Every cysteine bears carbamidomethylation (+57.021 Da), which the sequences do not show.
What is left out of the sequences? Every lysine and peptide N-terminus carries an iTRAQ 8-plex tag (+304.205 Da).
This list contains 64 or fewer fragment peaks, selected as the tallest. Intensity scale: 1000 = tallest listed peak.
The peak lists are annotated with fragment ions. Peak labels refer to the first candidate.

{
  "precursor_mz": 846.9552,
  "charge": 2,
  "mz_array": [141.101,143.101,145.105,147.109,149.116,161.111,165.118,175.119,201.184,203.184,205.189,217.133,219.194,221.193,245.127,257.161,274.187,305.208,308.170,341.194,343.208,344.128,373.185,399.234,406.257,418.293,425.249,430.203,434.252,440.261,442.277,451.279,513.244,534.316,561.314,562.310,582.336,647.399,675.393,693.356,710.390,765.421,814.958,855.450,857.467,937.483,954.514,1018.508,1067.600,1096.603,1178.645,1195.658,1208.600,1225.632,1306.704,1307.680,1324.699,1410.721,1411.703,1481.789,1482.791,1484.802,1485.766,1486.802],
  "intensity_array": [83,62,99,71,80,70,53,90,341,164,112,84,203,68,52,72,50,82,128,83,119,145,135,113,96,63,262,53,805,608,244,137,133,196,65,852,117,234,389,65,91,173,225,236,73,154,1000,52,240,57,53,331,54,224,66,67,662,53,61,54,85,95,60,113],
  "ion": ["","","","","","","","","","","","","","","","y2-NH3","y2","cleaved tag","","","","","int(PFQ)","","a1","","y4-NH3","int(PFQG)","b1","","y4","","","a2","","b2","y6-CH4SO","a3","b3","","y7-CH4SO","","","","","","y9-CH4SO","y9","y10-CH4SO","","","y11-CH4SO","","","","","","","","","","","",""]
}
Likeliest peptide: EQLPFQGM(ox)PARV
Chance of being right: 0.90
PTMs: oxidation on M8
Chemical formula: C68[13C]7H121N20[15N]O21S
Intensity explained: 48%
Backbone bonds with an ion: 5 of 11
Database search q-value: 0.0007
Protein match: AAA+ ATPase domain-containing protein (PHATRDRAFT_17504, B7FPI1)
Residues: 662-673
Protein's organism: Phaeodactylum tricornutum
Measured neutral mass: 1691.896 Da

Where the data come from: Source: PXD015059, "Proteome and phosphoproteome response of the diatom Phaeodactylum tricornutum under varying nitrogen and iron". The sample comes from Phaeodactylum tricornutum. Conditions of this sample: material: cells. The sample was digested using trypsin. What were the spectra measured on? LTQ Orbitrap Velos.